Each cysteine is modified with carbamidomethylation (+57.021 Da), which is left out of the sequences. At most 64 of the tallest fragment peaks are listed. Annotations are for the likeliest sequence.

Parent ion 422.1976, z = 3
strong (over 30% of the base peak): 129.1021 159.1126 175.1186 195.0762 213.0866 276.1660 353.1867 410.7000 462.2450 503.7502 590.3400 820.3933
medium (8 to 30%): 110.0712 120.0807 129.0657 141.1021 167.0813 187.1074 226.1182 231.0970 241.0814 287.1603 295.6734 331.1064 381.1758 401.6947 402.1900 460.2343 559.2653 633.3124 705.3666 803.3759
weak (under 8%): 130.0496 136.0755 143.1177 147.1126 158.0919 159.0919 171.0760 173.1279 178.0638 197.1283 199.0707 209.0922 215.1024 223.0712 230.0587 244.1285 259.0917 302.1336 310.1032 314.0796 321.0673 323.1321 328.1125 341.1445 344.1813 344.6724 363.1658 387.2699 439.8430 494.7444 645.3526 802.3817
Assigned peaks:
  175.12 y1 +R
  276.17 y2 +T
  462.25 y3 +W
  590.34 y4 +K
  295.67 y4(2+)
  705.37 y5 +D
  353.19 y5(2+)
  820.39 y6 +D
  410.70 y6(2+)
  460.23 y7(2+) +V
  503.75 y8(2+) +S
  259.09 b2 +EE
  158.09 y1-NH3
  287.16 y4-NH3(2+)
  344.18 y5-H2O(2+)
  344.67 y5-NH3(2+)
  802.38 y6-H2O
  401.69 y6-H2O(2+)
  402.19 y6-NH3(2+)
  494.74 y8-H2O(2+)
  559.27 y9-H2O(2+)
  241.08 b2-H2O
  328.11 b3-H2O
  231.10 a2
  159.11 internal-SV-CO
  187.11 internal-SV
  215.10 internal-VD
  244.13 internal-DK
  302.13 internal-SVD
  159.09 imm W
Top candidate: EESVDDKWTR - 99%
Modified residues: none | Precursor error: -1.7 ppm | Backbone bonds with an ion: 8 of 9 | Observed mass: 1263.571 Da | Residues the ladder does not order: none

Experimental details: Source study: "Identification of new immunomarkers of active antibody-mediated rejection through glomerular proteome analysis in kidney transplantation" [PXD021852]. Source organism: Homo sapiens. The sample: material: laser-microdissected glomeruli from FFPE kidney allograft biopsy. The digesting enzyme was trypsin. The mass spectrometer used for acquisition was Orbitrap Fusion Lumos.